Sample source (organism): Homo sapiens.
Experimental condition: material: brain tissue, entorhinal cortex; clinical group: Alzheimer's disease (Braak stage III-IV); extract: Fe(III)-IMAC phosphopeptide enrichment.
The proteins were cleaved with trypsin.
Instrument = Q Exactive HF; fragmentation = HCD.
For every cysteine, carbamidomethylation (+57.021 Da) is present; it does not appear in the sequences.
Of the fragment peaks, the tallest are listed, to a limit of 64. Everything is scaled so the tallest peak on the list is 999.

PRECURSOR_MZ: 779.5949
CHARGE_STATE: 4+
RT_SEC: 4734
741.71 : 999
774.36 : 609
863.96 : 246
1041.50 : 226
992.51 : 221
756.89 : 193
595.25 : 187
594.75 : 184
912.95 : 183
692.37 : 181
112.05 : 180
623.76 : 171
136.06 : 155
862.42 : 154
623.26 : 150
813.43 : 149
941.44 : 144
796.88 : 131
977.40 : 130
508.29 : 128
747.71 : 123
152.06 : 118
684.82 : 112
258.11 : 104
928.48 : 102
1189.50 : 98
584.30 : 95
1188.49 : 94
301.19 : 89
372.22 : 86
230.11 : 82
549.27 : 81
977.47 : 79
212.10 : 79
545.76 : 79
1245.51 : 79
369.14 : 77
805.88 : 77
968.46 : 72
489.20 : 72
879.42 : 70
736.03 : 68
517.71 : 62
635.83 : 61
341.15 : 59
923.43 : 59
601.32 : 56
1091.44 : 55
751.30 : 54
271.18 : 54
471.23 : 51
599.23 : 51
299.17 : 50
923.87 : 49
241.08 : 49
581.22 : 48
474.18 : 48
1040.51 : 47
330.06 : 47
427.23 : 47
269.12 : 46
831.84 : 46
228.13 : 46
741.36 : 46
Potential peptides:
#1 GLGAGAGAGGSAGGVGATGGAGCAGAGPGGPES(ph)PDAGPK [90%]
Intensity explained: 32%
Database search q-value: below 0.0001
Protein's organism: Homo sapiens
Precursor neutral mass: 3114.350 Da
Order not shown by the fragments: G1-G3, G5-A6, G7-G14, G16-T18, G19-A26, P31-E32, P34-D35, G37-K39
Matched peaks:
internal-GPG 212.10
b3 228.13
internal-GAT 230.11
internal-GPGG 269.12
a4 271.18
b4 299.17
y3 301.19
internal-GGPE 341.15
y4 372.22
b6 427.23
y9++ 489.20
y10++ 517.71
y12-H3PO4++ 545.76
y6 584.30
y12++ 594.75
y12++ isotope 595.25
y13++ 623.26
y13++ isotope 623.76
y7 751.30
y9-H3PO4 879.42
b14-H2O 923.43
y21++ 923.87
b14 941.44
y9 977.40
b15 1040.51
y11 1091.44
y12 1188.49
y12 isotope 1189.50
y13 1245.51